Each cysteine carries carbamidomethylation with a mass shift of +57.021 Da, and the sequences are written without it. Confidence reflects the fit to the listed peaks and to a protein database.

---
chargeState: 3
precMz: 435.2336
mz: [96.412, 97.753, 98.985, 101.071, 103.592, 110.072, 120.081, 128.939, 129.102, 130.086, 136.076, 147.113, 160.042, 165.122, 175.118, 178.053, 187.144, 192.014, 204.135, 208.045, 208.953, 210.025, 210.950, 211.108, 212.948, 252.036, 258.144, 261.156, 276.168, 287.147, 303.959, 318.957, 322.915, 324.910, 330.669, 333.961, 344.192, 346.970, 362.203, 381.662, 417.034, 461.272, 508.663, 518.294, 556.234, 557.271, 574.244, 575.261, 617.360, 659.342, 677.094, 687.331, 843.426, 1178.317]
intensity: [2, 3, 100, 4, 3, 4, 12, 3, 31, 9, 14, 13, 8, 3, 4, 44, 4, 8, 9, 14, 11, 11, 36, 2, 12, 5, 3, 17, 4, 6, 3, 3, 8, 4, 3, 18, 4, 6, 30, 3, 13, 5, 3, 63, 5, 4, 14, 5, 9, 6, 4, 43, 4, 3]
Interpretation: SGDKGELVGVTGGK (0.99)
Modified residues: none
Formula: C54H94N16O21
Precursor error: +0.8 ppm
Intensity explained: 39%
Bond coverage: 8 of 13
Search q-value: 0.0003
Precursor neutral mass: 1302.679 Da
Stretches of unproven order: S1-E6
Ions assigned: 518.294 y6, 687.331 b7, 129.102 y1-H2O, 362.203 y4, 261.156 y3, 574.244 b6, 147.113 y1, 204.135 y2, 130.086 y1-NH3, 617.360 y7, 556.234 b6-H2O, 461.272 y5, 843.426 b9, 344.192 y4-H2O, 258.144 internal GVT

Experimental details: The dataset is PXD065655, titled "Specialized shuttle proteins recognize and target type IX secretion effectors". Sample from Flavobacterium johnsoniae. Conditions of this sample: strain: CJ1827 (streptomycin-resistant derivative of ATCC 17061); material: cell lysate; medium: Casitone Yeast Extract (CYE); extract: anti-GFP co-immunoprecipitation after DSSO cross-linking. Digestion enzyme: trypsin. What were the spectra measured on? Q Exactive Plus. The software merged each recognised isotope cluster into one peak at charge 1.